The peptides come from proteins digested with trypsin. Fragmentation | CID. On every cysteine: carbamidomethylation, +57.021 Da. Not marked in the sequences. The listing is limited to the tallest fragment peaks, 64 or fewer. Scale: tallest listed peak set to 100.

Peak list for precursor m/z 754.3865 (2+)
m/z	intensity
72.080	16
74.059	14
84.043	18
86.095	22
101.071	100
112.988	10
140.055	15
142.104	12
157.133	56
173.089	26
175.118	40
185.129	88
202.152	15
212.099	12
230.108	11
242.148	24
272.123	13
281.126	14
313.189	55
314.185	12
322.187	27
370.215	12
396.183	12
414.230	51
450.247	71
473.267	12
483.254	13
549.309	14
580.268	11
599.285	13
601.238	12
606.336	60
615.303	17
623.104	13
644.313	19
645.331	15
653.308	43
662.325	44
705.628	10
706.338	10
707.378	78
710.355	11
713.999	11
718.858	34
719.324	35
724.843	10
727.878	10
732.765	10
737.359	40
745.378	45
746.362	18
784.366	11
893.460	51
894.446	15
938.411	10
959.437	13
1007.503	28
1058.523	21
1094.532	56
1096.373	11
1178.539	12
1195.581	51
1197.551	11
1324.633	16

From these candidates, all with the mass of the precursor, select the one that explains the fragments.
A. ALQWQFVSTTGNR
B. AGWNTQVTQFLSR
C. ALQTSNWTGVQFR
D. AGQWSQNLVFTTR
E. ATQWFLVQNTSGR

C

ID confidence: 0.99
Identified fragments:
101.07: imm Q
185.13: b2
707.38: y6
450.25: y3
606.34: y5
157.13: a2
1094.53: y9
313.19: b3
1195.58: y10
414.23: b4
893.46: y7
745.38: precursor-H2O++
662.33: y11++
653.31: y11-H2O++
175.12: y1
718.86: y12++
1007.50: y8
322.19: y2
242.15: internal-LQ
86.10: imm L/I
1058.52: b10
84.04: imm Q-NH3
615.30: b6
72.08: imm V
549.31: y4
74.06: imm T
483.25: b5-H2O
1178.54: y10-NH3
784.37: b7-NH3
710.36: y12-NH3++